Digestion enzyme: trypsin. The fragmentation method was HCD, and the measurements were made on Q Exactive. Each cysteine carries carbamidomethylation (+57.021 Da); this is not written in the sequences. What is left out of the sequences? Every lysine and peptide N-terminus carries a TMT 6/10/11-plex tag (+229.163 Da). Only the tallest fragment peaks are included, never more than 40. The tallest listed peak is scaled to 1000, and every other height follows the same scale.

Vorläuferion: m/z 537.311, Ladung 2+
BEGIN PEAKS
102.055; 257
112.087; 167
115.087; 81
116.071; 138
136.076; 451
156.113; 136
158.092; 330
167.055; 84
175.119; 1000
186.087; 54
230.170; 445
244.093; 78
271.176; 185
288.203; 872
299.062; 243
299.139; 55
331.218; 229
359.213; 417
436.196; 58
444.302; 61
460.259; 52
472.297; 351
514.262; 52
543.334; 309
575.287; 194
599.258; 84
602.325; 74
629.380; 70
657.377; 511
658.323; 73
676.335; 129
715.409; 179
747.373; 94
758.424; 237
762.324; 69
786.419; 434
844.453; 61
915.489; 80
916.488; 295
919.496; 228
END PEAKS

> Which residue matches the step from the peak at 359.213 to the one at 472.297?
The interval measures 113.084 and matches leucine or isoleucine (L/I), residue mass 113.084.

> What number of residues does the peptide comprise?
It contains 7 residues.

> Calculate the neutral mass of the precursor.
The value is 1072.607 Da, the product of (m/z − 1.00728) and 2.

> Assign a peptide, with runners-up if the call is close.
ELANELR
How sure: 90%
Alternative assignments: ELANEIR, 10%
These differ only by I and L, which have the same mass.

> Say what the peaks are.
175.119 (y1+); 288.203 (y2+); 602.325 (y5+); 715.409 (y6+); 359.213 (b1+); 472.297 (b2+); 543.334 (b3+); 657.377 (b4+); 786.419 (b5+); 158.092 (y1-NH3+); 271.176 (y2-NH3+); 514.262 (y4-NH3+); 331.218 (a1+); 444.302 (a2+); 629.380 (a4+); 758.424 (a5+); 186.087 (int. AN); 244.093 (int. NE); 102.055 (immonium E); 112.087 (immonium R-NH3); 230.170 (intact tag)

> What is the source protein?
Thrombospondin-1 (THBS1, P07996), residues 307 to 313 (shared; other genes: 2).

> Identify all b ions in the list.
b1, b2, b3, b4 and b5.